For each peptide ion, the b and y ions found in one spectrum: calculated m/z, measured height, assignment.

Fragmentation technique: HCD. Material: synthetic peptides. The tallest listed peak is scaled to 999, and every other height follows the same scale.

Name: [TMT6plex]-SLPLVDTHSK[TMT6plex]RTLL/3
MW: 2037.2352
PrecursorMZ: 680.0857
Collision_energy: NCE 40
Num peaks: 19
132.102 90 y1
317.202 999 b1
430.286 969 b2
473.816 40 y6^2
502.335 50 y4
527.339 90 b3
542.345 100 y7^2
592.869 749 y8^2
640.423 430 b4
739.492 100 b5
756.459 50 y11^2
804.985 290 y12^2
854.518 490 b6
861.527 60 y13^2
946.625 130 y6
955.566 100 b7
1184.731 80 y8
1299.758 100 y9
1398.827 40 y10

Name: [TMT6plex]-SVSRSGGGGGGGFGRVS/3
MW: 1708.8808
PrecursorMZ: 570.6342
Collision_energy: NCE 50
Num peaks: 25
106.050 130 y1
205.118 190 y2
317.202 999 b1
330.206 170 b4^2
361.219 50 y3
416.271 989 b2
418.241 500 y4
487.764 80 b9^2
503.303 719 b3
516.275 190 b10^2
544.786 370 b11^2
565.309 270 y5
573.297 939 b12^2
622.331 180 y6
646.831 100 b13^2
647.816 70 y15^2
675.342 280 b14^2
679.352 270 y7
736.374 230 y8
793.395 190 y9
850.417 190 y10
907.438 240 y11
964.460 250 y12
1051.492 330 y13
1145.586 100 b12

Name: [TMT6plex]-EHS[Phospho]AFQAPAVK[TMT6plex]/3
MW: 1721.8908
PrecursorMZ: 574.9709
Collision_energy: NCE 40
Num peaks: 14
248.639 110 b2^2
322.221 200 y4^2
332.139 260 b3^2
359.213 160 b1
367.657 170 b4^2
376.276 769 y1
441.191 60 b5^2
475.344 629 y2
496.272 150 b2
505.221 90 b6^2
546.381 509 y3
643.434 999 y4
714.471 160 y5
881.376 80 b5

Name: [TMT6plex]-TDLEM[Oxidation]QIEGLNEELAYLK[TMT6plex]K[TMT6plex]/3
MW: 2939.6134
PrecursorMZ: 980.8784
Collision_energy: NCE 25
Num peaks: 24
376.276 999 y1
446.245 999 b2
505.344 500 y4^2
540.863 250 y5^2
559.329 250 b3
597.405 500 y6^2
661.926 500 y7^2
688.371 749 b4
733.534 500 y2
783.469 500 y9^2
846.618 500 y3
868.522 999 y11^2
933.043 500 y12^2
963.465 500 b6
989.585 250 y13^2
1009.681 999 y4
1076.550 500 b7
1080.718 749 y5
1127.132 500 y15^2
1193.802 250 y6
1205.592 500 b8
1248.195 500 y17^2
1283.180 500 b18^2
1375.698 250 b10

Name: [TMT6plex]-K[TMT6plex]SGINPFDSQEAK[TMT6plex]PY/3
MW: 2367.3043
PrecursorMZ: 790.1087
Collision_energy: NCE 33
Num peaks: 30
182.081 40 y1
279.134 360 y2
294.218 30 b1^2
337.734 30 b2^2
366.244 130 b3^2
422.786 170 b4^2
479.808 999 b5^2
528.334 220 b6^2
587.428 60 b1
601.869 170 b7^2
636.392 150 y3
659.382 679 b8^2
674.460 20 b2
702.898 130 b9^2
705.859 20 y10^2
707.429 230 y4
731.482 60 b3
766.927 100 b10^2
831.449 120 b11^2
836.472 130 y5
844.566 80 b4
866.967 50 b12^2
958.609 210 b5
964.530 40 y6
1045.596 50 b13^2
1051.562 130 y7
1166.589 70 y8
1313.657 20 y9
1317.757 30 b8
1410.710 30 y10

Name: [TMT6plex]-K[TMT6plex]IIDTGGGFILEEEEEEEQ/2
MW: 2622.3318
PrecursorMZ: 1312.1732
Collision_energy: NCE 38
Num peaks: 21
147.076 130 y1
276.119 20 y2
405.162 10 y3
587.428 310 b1
674.405 999 b9^2
700.512 170 b2
730.948 559 b10^2
787.490 190 b11^2
813.596 140 b3
852.011 120 b12^2
916.532 80 b13^2
928.623 410 b4
981.053 30 b14^2
1029.671 60 b5
1045.575 20 b15^2
1086.692 40 b6
1143.714 50 b7
1200.735 110 b8
1347.804 170 b9
1460.888 70 b10
1573.972 20 b11

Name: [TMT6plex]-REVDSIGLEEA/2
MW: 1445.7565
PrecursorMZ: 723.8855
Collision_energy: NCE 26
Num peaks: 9
493.777 91 b7^2
550.319 182 b8^2
614.840 726 b9^2
679.362 999 b10^2
729.409 363 b4
929.525 91 b6
986.547 91 b7
1099.631 182 b8
1228.673 182 b9

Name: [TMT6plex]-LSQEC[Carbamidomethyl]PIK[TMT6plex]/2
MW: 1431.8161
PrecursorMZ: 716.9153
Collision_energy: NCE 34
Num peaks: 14
343.254 659 b1
376.276 999 y1
430.286 509 b2
489.360 110 y2
558.345 380 b3
586.413 999 y3
687.387 559 b4
746.443 380 y4
847.418 450 b5
875.486 140 y5
944.471 90 b6
1003.544 70 y6
1057.555 120 b7
1090.576 260 y7

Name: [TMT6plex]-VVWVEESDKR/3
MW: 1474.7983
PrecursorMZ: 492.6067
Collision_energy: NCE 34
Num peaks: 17
152.111 20 y2^2
175.119 190 y1
253.140 110 y4^2
303.214 699 y2
317.661 60 y5^2
329.239 280 b1
382.183 40 y6^2
418.241 30 y3
428.307 879 b2
431.717 40 y7^2
505.273 210 y4
614.386 999 b3
634.315 410 y5
713.455 290 b4
763.358 649 y6
842.497 100 b5
862.427 50 y7

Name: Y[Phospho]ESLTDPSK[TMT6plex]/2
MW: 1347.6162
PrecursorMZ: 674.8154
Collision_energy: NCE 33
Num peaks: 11
338.197 20 y4^2
373.080 280 b2
376.276 140 y1
460.112 150 b3
463.308 60 y2
560.361 999 y3
573.196 10 b4
674.243 30 b5
776.435 240 y5
889.519 40 y6
976.551 40 y7

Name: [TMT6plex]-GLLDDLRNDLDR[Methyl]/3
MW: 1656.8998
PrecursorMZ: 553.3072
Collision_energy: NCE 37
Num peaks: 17
189.135 280 y1
287.192 30 b1
304.162 10 y2
400.276 80 b2
401.712 10 y6^2
417.246 130 y3
458.254 999 y7^2
513.360 50 b3
515.767 110 y8^2
532.273 20 y4
621.338 100 b9^2
628.387 150 b4
646.315 90 y5
677.880 10 b10^2
735.393 90 b11^2
743.414 460 b5
856.498 10 b6

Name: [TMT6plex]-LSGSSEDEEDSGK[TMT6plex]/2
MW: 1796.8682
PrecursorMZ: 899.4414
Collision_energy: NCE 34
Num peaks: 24
343.254 490 b1
376.276 160 y1
430.286 210 b2
433.297 160 y2
487.308 120 b3
520.329 999 y3
574.340 130 b4
635.356 190 y4
661.372 70 b5
764.399 130 y5
790.414 140 b6
893.441 450 y6
905.441 500 b7
1008.468 130 y7
1034.484 90 b8
1137.511 40 y8
1163.526 60 b9
1224.543 60 y9
1278.553 310 b10
1311.575 30 y10
1365.586 30 b11
1368.596 60 y11
1422.607 20 b12
1455.628 160 y12

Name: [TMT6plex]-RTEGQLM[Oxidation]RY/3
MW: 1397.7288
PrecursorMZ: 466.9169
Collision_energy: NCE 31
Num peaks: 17
182.081 240 y1
193.639 160 b1^2
244.163 120 b2^2
308.684 569 b3^2
337.195 170 b4^2
338.182 180 y2
401.224 829 b5^2
457.766 999 b6^2
485.218 310 y3
531.284 420 b7^2
598.302 320 y4
673.383 200 b4
726.360 90 y5
783.382 190 y6
801.442 150 b5
912.424 90 y7
914.526 80 b6